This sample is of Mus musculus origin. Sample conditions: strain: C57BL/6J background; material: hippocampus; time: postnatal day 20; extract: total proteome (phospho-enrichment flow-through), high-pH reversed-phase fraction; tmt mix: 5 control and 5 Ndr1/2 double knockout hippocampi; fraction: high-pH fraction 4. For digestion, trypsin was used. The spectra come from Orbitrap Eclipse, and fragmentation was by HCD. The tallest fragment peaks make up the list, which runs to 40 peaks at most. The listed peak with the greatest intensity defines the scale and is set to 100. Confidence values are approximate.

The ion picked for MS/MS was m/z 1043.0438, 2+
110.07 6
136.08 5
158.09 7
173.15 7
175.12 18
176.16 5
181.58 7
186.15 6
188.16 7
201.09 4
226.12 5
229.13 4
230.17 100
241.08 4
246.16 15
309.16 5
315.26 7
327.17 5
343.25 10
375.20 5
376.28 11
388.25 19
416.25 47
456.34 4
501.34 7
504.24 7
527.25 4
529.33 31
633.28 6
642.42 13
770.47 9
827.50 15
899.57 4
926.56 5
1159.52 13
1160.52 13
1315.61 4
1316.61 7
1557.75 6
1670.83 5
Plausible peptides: {"[TMT6plex]-WLLQGVPAGTAEEEEAR": 0.99}
Mods: a TMT 6/10/11-plex tag on the N-terminus; Explained intensity: 77%; Backbone bonds with an ion: 11 of 16; Taxon: Mus musculus; Precursor neutral mass: 2084.073 Da; Order not fixed by the main ion series: P7-E12
Peak identities:
* 158.09 = y1-NH3
* 175.12 = y1
* 201.09 = internal AE
* 226.12 = internal PAG
* 229.13 = y2-NH3
* 230.17 = tag ion
* 246.16 = y2
* 327.17 = internal PAGT
* 375.20 = y3
* 388.25 = a1
* 416.25 = b1
* 501.34 = a2
* 504.24 = y4
* 527.25 = internal PAGTAE
* 529.33 = b2
* 633.28 = y5
* 642.42 = b3
* 770.47 = b4
* 827.50 = b5
* 926.56 = b6
* 1159.52 = y11
* 1160.52 = y11 isotope
* 1315.61 = y13